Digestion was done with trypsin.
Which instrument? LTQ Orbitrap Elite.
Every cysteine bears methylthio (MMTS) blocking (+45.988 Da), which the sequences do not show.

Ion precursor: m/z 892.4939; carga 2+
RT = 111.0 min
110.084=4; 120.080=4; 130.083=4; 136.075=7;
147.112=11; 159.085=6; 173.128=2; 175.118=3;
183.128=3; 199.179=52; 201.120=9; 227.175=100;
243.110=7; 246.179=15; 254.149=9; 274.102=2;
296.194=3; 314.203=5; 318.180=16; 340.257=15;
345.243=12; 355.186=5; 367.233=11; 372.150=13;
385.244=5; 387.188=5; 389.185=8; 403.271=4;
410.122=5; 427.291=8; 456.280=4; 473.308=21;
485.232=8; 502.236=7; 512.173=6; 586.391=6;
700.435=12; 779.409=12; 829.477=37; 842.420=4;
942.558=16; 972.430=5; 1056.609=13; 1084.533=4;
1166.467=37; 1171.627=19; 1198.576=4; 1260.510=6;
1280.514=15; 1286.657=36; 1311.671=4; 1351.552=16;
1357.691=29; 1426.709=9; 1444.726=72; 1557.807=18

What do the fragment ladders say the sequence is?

For the precursor at m/z 892.4939 in charge state 2+, the neutral mass is 1782.973 Da.

We read the y series from the C-terminus, starting from water plus a proton (19.018):
y1 147.112: +128.094 = K
y2 246.179: +99.067 = V
y4 473.308: +227.129 = perhaps A + R, or L/I + N, or Q + V (order unknown)
y5 586.391: +113.083 = L/I
y6 700.435: +114.044 = N
y7 829.477: +129.042 = E
y8 942.558: +113.081 = L/I
y9 1056.609: +114.051 = N
y10 1171.627: +115.018 = D
y11 1286.657: +115.030 = D
y12 1357.691: +71.034 = A
y13 1444.726: +87.035 = S
y14 1557.807: +113.081 = L/I
Between the last y ion and the whole peptide (MH+): 226.17 = tentatively L/I + L/I

b ladder, starting at 1.007 for a proton, read from the N-terminus:
b2 227.175: +226.168 = tentatively L/I + L/I
b3 340.257: +113.082 = L/I
b4 427.291: +87.034 = S
b? 842.420: +415.129 = an unassigned stretch
b? 1311.671: +469.251 = an unassigned stretch

So far the sequence reads [226.168 Da]LSADDNLENL[227.129 Da]VK, with masses in place of the unread parts. L = Leu or Ile.

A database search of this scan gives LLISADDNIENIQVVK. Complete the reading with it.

The gap of 226.168 is LL, calculated 226.168.
The gap of 227.129 is QV, calculated 227.127.
Whole peptide: calculated 1782.973 Da, measured 1782.973.

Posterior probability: 99%
Explained peaks:
147.112 → y1
199.179 → a2
227.175 → b2
246.179 → y2
274.102 → int. SAD
340.257 → b3
385.244 → int. LISA
387.188 → int. ISAD
427.291 → b4
456.280 → y4-NH3
473.308 → y4
485.232 → int. ENIQ
586.391 → y5
700.435 → y6
779.409 → y14^2
829.477 → y7
842.420 → b8
942.558 → y8
1056.609 → y9
1171.627 → y10
1286.657 → y11
1311.671 → b12
1357.691 → y12
1426.709 → y13-H2O
1444.726 → y13
1557.807 → y14